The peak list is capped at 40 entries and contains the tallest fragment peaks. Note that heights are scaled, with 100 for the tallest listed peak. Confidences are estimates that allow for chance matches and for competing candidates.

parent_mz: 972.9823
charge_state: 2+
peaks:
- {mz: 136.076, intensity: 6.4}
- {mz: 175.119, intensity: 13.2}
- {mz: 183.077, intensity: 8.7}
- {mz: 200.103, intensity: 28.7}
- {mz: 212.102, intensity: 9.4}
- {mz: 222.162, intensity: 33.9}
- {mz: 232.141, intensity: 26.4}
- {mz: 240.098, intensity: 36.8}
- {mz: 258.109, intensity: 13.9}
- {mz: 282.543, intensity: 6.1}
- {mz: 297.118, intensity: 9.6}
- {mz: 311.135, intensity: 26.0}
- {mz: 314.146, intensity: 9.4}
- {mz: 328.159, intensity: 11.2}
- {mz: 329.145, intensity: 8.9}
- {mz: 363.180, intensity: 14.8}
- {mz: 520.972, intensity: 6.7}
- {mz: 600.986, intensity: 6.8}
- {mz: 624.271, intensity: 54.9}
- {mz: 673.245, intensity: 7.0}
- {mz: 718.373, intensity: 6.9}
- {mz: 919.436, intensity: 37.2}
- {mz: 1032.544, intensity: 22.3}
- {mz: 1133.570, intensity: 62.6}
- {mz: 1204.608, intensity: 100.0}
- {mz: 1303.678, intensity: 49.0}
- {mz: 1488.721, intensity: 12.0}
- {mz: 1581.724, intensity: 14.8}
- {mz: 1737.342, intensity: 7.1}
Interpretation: EQAQNAVATLSNQNLMGR
Confidence: 0.99
Modified residues: none
Mass error: +0.9 ppm
Share of listed intensity explained: 77%
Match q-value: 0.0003
Protein match: RRM domain-containing protein (SMACR_08294, A0A8S8ZQ09)
Taxon: Sordaria macrospora
Neutral mass: 1943.950 Da
Identified fragments: 175.119 is y_1 | 232.141 is y_2 | 363.180 is y_3 | 718.373 is y_6 | 919.436 is y_8 | 1133.570 is y_10 | 1204.608 is y_11 | 1303.678 is y_12 | 258.109 is b_2 | 329.145 is b_3 | 240.098 is b_2-H2O | 311.135 is b_3-H2O | 624.271 is b_6-H2O | 200.103 is int QA | 314.146 is int AQN | 328.159 is int QAQ

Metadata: Species of origin: Sordaria macrospora. Conditions of this sample: material: mycelium, biotin affinity-enriched proteins; medium: Biomalt maize medium. The proteins were cleaved with trypsin. Recorded on Q Exactive HF. Peaks come from MaxQuant's processed lists, in which most multiply charged fragments are given as 1+.